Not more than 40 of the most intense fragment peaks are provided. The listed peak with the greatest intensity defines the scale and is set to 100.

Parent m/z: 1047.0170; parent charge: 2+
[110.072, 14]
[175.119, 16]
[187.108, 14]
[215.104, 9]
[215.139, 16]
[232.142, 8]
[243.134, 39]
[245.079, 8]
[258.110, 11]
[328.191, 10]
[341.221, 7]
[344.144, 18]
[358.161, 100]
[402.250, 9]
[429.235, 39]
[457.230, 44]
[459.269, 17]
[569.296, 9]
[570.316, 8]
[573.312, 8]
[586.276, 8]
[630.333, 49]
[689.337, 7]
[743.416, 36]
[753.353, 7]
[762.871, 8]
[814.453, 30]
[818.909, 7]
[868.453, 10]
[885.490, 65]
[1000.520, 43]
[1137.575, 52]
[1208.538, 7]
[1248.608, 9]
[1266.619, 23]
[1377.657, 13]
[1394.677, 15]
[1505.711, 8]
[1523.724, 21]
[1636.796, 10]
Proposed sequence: IEDVIEQEHDAALGNGGLGR
Certainty: 99%
Modifications: none
Molecular formula: C87H141N27O33
Calculated monoisotopic mass: 2092.0185 Da
Matched intensity: 95%
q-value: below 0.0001
Protein's organism: Neurospora crassa
Measured neutral mass: 2092.019 Da
Peak annotations: 358.16 [b3]; 885.49 [y10]; 1137.58 [y12]; 630.33 [y7]; 457.23 [b4]; 1000.52 [y11]; 429.24 [a4]; 243.13 [b2]; 743.42 [y8]; 814.45 [y9]; 1266.62 [y13]; 1523.72 [y15]; 344.14 [internal-EDV]; 459.27 [y5]; 175.12 [y1]; 215.14 [a2]; 1394.68 [y14]; 110.07 [Imm-H]; 187.11 [internal-DV-CO]; 1377.66 [y14-NH3]; 258.11 [internal-EQ]; 1636.80 [y16]; 402.25 [y4]; 215.10 [internal-DV]; 1248.61 [y13-H2O]; 569.30 [y12++]; 573.31 [y6]; 245.08 [internal-ED]; 1505.71 [y15-H2O]; 570.32 [b5]; 232.14 [y2]; 1208.54 [b10]; 689.34 [y14-NH3++]; 818.91 [y16++]; 753.35 [y15-H2O++]

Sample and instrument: In terms of species, the sample is from Neurospora crassa. Sample details: strain: FGSC 2489; genotype: wild type; medium: Vogel's salts, pre-grown on 2% sucrose; treatment: D-galacturonic acid + L-rhamnose; dose: 1 mM each; time: 2 minute. Proteins were digested with trypsin. The peptides were measured on Q Exactive.